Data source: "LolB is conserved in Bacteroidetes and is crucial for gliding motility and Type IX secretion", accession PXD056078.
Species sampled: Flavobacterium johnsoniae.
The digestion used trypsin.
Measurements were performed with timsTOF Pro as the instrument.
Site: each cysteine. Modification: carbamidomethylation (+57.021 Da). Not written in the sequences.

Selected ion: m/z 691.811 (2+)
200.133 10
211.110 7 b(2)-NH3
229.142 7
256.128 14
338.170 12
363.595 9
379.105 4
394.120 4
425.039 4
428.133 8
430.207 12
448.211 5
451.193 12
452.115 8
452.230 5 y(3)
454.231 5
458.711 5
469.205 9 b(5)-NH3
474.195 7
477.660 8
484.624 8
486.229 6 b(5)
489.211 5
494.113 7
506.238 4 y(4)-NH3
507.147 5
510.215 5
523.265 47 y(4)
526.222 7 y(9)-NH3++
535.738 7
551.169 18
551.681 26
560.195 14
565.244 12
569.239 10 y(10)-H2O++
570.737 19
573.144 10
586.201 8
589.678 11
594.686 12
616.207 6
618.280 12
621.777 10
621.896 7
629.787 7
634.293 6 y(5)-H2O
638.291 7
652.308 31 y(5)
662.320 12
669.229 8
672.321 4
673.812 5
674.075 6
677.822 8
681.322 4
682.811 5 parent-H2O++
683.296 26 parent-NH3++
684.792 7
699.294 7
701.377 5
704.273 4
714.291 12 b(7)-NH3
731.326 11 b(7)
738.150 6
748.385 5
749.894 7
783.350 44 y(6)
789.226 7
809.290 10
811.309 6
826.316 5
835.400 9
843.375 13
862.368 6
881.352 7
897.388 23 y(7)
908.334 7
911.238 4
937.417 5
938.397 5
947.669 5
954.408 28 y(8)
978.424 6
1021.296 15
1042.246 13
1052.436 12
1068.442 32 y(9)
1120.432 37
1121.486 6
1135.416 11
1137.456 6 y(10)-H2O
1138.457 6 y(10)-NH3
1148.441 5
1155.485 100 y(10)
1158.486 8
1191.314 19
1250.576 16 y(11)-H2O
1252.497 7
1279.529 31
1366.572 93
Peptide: NLSNGNMEANYR
Match confidence: very strong, 99%
PTMs: none
Formula: C55H87N19O21S
Theoretical neutral mass: 1381.6045 Da
Backbone bonds with an ion: 8 of 11
Order not shown by the fragments: N1-L2, N10-R12